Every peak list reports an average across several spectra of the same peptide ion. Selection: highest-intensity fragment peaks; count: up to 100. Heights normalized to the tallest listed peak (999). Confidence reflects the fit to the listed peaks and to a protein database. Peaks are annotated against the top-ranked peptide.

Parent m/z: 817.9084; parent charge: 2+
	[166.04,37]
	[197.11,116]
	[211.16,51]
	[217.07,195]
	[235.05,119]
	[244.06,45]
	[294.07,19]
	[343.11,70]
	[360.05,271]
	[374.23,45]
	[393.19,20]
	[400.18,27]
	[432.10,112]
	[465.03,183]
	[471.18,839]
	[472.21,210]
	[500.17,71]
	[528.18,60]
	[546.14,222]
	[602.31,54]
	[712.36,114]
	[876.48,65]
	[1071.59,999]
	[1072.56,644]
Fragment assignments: 244.06 is y2-NH3, 360.05 is b3-H2O, 374.23 is y3, 465.03 is b4, 471.18 is y4, 472.21 is y4 13C, 546.14 is b5-H2O, 712.36 is y7, 1071.59 is y10, 1072.56 is y10 13C
Assignment: DDM(+15.99)SVPVYAVAPLNK
Match probability: 0.90
PTMs: oxidation on M3; Chemical formula: C72H115N17O24S; Calculated monoisotopic mass: 1633.8022 Da; From protein: DIMBOA UDP-glucosyltransferase BX8 (Bx8, Q8W2B7); Position in protein: 230-244

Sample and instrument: Organism of origin: Zea mays. Fragmentation by HCD. Fragment m/z values are accurate only to about 0.5.